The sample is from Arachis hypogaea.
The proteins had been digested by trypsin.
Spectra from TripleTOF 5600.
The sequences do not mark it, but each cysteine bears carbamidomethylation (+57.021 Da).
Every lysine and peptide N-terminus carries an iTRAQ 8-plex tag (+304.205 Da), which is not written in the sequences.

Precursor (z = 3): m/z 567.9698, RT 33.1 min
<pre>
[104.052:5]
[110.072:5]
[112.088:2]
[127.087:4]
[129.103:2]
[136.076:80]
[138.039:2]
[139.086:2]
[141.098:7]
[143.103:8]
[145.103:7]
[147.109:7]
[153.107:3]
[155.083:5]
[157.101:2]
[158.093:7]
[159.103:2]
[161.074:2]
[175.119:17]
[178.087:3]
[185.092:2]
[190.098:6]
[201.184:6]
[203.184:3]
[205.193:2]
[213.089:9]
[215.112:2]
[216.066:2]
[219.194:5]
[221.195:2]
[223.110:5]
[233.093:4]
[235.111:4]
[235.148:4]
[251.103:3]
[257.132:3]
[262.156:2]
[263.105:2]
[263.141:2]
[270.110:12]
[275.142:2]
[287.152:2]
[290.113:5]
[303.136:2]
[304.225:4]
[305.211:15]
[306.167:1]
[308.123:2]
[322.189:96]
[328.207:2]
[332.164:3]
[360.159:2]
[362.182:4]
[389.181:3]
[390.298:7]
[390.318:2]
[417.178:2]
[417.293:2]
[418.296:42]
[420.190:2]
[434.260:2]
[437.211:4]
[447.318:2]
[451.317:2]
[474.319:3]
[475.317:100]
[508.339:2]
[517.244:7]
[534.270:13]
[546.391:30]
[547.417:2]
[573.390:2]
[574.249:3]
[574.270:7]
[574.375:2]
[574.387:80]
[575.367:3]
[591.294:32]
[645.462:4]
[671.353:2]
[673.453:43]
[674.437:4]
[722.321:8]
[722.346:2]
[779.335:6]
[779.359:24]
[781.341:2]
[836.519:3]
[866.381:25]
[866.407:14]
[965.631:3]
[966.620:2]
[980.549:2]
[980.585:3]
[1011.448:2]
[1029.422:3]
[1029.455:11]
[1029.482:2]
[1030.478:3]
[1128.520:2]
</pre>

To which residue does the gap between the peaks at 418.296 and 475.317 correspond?
The spacing comes out at 57.021. That corresponds to glycine (G), residue mass 57.021.

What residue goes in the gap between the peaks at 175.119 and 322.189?
That is a gap of 147.070, so it matches phenylalanine (F) (residue mass 147.068).

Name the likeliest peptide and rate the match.
  IGVVYSGMGPDFR: 99%

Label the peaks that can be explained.
b2+ = 475.317, y2+ = 322.189, imm Y = 136.076, b3+ = 574.387, b4+ = 673.453, b1+ = 418.296, y5+ = 591.294, a3+ = 546.391, y8+ = 866.381, y7+ = 779.359, y1+ = 175.119, whole tag = 305.211, y4+ = 534.270, internal-GPD = 270.110, y9+ = 1029.455, internal-PD = 213.089, y6+ = 722.321, y1-NH3+ = 158.093, y4-NH3+ = 517.244, y5-NH3+ = 574.270, a1+ = 390.298, internal-YSG-H2O = 290.113, imm M = 104.052, internal-GP = 155.083, internal-YS-CO = 223.110, internal-YS-H2O = 233.093, a4+ = 645.462, y3+ = 437.211, internal-GP-CO = 127.087, b5+ = 836.519, internal-YS = 251.103, b7+ = 980.585, internal-VY = 263.141, y3-NH3+ = 420.190, internal-DF = 263.105, imm R-NH3 = 112.088, internal-YSG = 308.123, internal-GPDF = 417.178, y10+ = 1128.520, internal-PD-CO = 185.092, y9-H2O+ = 1011.448, a2+ = 447.318

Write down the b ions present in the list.
b1, b2, b3, b4, b5 and b7.

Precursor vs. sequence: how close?
Taking 567.9694 as the calculated m/z, the error equals +0.8 ppm.